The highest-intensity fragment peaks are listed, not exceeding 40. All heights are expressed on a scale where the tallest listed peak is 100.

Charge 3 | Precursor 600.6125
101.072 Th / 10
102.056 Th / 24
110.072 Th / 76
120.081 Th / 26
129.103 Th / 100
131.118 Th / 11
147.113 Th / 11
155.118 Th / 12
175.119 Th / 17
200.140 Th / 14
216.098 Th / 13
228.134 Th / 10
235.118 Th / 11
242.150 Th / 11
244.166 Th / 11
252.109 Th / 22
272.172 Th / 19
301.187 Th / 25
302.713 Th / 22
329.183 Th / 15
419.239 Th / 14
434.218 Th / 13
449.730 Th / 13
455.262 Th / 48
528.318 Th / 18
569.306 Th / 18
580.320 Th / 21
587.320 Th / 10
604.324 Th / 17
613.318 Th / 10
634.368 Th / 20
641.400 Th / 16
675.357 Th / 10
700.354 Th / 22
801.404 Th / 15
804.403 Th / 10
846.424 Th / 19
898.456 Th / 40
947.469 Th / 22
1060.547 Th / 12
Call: HNLS(+79.97)LGAEPTSGHFPR (very high)
PTMs: phosphorylation on S4
Chemical formula: C75H115N24O26P
Monoisotopic mass: 1798.8152 Da
Error: +0.3 ppm
Backbone bonds with an ion: 8 of 15
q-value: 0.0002
From protein: protein-tyrosine-phosphatase (NCU05364, Q1K8L1)
Organism: Neurospora crassa
Neutral mass: 1798.816 Da
Order not shown by the fragments: H1-N2, L3-E8, G12-H13
Explained peaks:
101.072 Th / 10 (unassigned)
102.056 Th / 24 (E immonium)
110.072 Th / 76 (H immonium)
120.081 Th / 26 (F immonium)
129.103 Th / 100 (unassigned)
131.118 Th / 11 (unassigned)
147.113 Th / 11 (unassigned)
155.118 Th / 12 (unassigned)
175.119 Th / 17 (y1)
200.140 Th / 14 (unassigned)
216.098 Th / 13 (unassigned)
228.134 Th / 10 (unassigned)
235.118 Th / 11 (unassigned)
242.150 Th / 11 (int. LGA)
244.166 Th / 11 (unassigned)
252.109 Th / 22 (b2)
272.172 Th / 19 (y2)
301.187 Th / 25 (unassigned)
302.713 Th / 22 (unassigned)
329.183 Th / 15 (unassigned)
419.239 Th / 14 (y3)
434.218 Th / 13 (b4-H3PO4)
449.730 Th / 13 (y8++)
455.262 Th / 48 (unassigned)
528.318 Th / 18 (unassigned)
569.306 Th / 18 (unassigned)
580.320 Th / 21 (unassigned)
587.320 Th / 10 (unassigned)
604.324 Th / 17 (b6-H3PO4)
613.318 Th / 10 (y5)
634.368 Th / 20 (unassigned)
641.400 Th / 16 (unassigned)
675.357 Th / 10 (b7-H3PO4)
700.354 Th / 22 (y6)
801.404 Th / 15 (y7)
804.403 Th / 10 (b8-H3PO4)
846.424 Th / 19 (unassigned)
898.456 Th / 40 (y8)
947.469 Th / 22 (unassigned)
1060.547 Th / 12 (unassigned)

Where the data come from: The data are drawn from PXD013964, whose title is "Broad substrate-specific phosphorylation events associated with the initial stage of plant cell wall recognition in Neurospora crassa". The sample comes from Neurospora crassa. Experimental condition: strain: FGSC 2489; genotype: wild type; medium: Vogel's salts, pre-grown on 2% sucrose; treatment: D-xylose; dose: 2 mM; time: 2 minute; extract: IMAC phosphopeptide enrichment. The enzyme used for digestion was trypsin. Instrument = Q Exactive.